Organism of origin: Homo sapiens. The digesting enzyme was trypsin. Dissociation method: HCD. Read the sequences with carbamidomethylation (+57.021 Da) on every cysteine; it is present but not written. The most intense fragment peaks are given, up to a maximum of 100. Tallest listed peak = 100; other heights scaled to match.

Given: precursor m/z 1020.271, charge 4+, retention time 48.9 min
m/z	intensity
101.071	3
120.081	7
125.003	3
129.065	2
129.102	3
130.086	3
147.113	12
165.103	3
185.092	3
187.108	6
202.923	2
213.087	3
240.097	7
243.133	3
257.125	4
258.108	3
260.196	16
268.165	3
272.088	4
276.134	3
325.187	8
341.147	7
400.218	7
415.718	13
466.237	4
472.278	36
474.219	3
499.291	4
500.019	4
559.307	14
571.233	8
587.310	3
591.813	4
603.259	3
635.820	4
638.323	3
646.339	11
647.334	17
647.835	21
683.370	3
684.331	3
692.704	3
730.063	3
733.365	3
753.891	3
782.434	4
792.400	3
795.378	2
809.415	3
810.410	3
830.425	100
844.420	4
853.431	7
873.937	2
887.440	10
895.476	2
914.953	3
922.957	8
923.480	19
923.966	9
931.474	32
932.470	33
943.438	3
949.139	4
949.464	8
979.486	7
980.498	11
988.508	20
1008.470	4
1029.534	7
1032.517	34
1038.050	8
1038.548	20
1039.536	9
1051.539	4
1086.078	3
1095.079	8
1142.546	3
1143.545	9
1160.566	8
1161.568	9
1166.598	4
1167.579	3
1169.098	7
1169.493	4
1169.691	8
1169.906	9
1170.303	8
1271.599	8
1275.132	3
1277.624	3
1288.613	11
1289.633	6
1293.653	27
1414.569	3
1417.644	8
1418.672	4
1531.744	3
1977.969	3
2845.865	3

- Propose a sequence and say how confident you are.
  VSVNVSSHIGANQPLNSSALVISDSALEQQTTPSSSPDIK
Confidence in the match: firm

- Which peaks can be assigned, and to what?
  {"147.113": "y1", "260.196": "y2", "472.278": "y4", "559.307": "y5", "646.339": "y6", "733.365": "y7", "830.425": "y8", "415.718": "y8(2+)", "931.474": "y9", "466.237": "y9(2+)", "1032.517": "y10", "1160.566": "y11", "1288.613": "y12", "187.108": "b2", "400.218": "b4", "499.291": "b5", "810.410": "b8", "923.480": "b9", "980.498": "b10", "1051.539": "b11", "1293.653": "b13", "647.334": "b13(2+)", "809.415": "b16(2+)", "988.508": "b20(2+)", "1038.050": "b21(2+)", "129.102": "y1-18", "130.086": "y1-17", "1143.545": "y11-17", "1271.599": "y12-17", "635.820": "y12-18(2+)", "268.165": "b3-18", "792.400": "b8-18", "638.323": "b13-18(2+)", "844.420": "b17-17(2+)", "887.440": "b18-18(2+)", "922.957": "b19-18(2+)", "1029.534": "b21-17(2+)", "1086.078": "b22-17(2+)", "129.065": "internal GA", "185.092": "internal PS", "213.087": "internal PD", "240.097": "internal EQ-18", "243.133": "internal LE", "257.125": "internal QQ", "258.108": "internal EQ", "325.187": "internal PLN", "571.233": "internal PSSSPD", "101.071": "Q immonium", "647.835": "b13(2+) M+1", "932.470": "y9 M+1", "1161.568": "y11 M+1"}

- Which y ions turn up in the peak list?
  y1, y2, y4, y5, y6, y7, y8, y9, y10, y11 and y12.